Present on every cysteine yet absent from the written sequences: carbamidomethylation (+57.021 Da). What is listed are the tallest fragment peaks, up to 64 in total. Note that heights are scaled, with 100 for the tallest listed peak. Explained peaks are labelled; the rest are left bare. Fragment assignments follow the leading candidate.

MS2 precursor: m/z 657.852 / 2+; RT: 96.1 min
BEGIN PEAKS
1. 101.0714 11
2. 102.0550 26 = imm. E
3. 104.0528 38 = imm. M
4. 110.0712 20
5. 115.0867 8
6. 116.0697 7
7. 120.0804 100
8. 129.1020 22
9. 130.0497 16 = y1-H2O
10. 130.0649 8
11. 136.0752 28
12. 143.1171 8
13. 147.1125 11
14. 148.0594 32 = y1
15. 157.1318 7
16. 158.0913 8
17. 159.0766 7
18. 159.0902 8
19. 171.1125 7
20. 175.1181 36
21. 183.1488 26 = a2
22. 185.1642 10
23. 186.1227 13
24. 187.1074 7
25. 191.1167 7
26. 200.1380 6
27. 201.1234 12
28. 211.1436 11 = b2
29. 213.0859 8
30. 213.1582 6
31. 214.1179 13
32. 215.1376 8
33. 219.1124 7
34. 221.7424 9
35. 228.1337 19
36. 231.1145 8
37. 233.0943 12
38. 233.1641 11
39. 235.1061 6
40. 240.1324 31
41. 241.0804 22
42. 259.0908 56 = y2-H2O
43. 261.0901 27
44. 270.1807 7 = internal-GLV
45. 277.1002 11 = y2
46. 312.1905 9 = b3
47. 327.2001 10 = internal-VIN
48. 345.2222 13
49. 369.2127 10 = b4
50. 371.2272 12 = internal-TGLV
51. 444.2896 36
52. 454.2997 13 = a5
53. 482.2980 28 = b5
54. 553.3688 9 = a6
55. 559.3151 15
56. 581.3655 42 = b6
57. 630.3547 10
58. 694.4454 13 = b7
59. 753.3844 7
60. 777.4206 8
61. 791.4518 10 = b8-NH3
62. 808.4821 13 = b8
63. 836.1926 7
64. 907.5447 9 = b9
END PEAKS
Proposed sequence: PLTGLVINVMEE (prob. 99%)
Mods: none | Molecular formula: C58H99N13O19S | Bond coverage: 10 of 11 | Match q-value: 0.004 | Protein's organism: Nitrospira moscoviensis

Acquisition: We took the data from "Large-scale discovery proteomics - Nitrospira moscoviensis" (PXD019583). This one is from Nitrospira moscoviensis. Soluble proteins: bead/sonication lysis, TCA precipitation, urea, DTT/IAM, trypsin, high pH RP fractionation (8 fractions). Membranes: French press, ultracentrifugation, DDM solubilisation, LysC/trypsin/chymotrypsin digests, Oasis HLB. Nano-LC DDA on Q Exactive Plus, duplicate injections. Sample conditions: run type: fraction series; strain: M-1; genome: NZ_CP011801.1; material: cells; medium: NOB mineral salts medium with nitrite; setting: membrane bioreactor, steady state; extract: soluble protein fraction, high pH reversed-phase fractionated; fraction: high pH fraction 6. The protease here was trypsin.